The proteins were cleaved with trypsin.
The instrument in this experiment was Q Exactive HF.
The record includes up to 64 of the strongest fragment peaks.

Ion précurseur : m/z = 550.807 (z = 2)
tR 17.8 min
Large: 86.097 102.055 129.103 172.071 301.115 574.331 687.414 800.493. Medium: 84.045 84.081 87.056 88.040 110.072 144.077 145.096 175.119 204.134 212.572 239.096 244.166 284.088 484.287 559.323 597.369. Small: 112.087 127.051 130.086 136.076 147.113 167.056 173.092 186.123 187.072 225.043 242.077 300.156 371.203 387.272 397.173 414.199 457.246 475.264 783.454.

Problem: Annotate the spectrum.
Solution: 147.113 [y1], 204.134 [y2], 475.264 [y4], 574.331 [y5], 687.414 [y6], 800.493 [y7], 172.071 [b2], 301.115 [b3], 414.199 [b4], 129.103 [y1-H2O], 130.086 [y1-NH3], 186.123 [y2-H2O], 284.088 [b3-NH3], 397.173 [b4-NH3], 87.056 [a1], 144.077 [a2], 187.072 [int. GE], 300.156 [int. GEL], 371.203 [int. VRN(deam)], 484.287 [int. IVRN(deam)], 84.045 [Imm-E-H2O], 84.081 [Imm-K-NH3], 86.097 [Imm-L/I], 102.055 [Imm-E], 112.087 [Imm-R-NH3]

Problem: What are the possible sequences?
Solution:
#1 NGELIVRN(deam)GK [0.99]

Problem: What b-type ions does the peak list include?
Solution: b2, b3 and b4.

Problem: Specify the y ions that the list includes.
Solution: y1, y2, y4, y5, y6 and y7.

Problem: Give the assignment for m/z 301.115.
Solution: The ion at m/z 301.115 is b3, corresponding to the first 3 residues (NGE), charge 1+.

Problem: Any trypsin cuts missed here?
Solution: 1 skipped, after R7.